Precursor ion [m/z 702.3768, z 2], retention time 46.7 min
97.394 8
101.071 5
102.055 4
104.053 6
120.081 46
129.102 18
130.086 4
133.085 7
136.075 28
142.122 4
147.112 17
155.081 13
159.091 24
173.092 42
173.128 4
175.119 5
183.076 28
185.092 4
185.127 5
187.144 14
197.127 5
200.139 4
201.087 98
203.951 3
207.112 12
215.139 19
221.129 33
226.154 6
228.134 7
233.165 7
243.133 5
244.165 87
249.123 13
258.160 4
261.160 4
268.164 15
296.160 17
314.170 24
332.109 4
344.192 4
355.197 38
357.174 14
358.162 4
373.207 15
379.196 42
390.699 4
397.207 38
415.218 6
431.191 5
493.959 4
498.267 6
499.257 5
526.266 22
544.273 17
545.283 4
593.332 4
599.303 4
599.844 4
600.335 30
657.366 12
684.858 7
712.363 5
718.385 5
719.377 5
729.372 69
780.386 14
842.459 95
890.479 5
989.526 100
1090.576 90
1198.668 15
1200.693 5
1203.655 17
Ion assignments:
147.11	y1
244.17	y2
373.21	y3
600.34	y5
729.37	y6
842.46	y7
989.53	y8
1090.58	y9
1203.66	y10
201.09	b2
314.17	b3
415.22	b4
129.10	y1-H2O
130.09	y1-NH3
226.15	y2-H2O
355.20	y3-H2O
593.33	y10-H2O++
183.08	b2-H2O
296.16	b3-H2O
397.21	b4-H2O
544.27	b5-H2O
102.06	a1
173.09	a2
185.13	int(AL)
187.14	int(LT-CO)
197.13	int(LT-H2O)
200.14	int(NI-CO)
215.14	int(LT)
221.13	int(TF-CO)
228.13	int(NI)
233.17	int(FL-CO)
243.13	int(LE)
249.12	int(TF)
261.16	int(FL)
357.17	int(LEN)
120.08	immonium F
Leading candidate: EALTFLENIEPK
Confidence in the match: firm
Lower-ranked matches: none
Modified residues: none; Error: +3.3 ppm; Matched intensity: 76%; Protein match: 26S proteasome non-ATPase regulatory subunit 13 (NEZAVI_LOCUS14712, A0A9P0MYA0); Taxon: Nezara viridula; Neutral mass: 1402.739 Da; Order not shown by the fragments: E1-A2, N8-I9

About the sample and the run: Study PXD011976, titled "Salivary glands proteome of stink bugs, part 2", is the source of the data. The sample is from Nezara viridula. Conditions of this sample: material: salivary glands; sex and stage: mature female; extract: soluble protein extract, trypsin digest. Digestion enzyme: trypsin. Instrument used: Q Exactive Plus.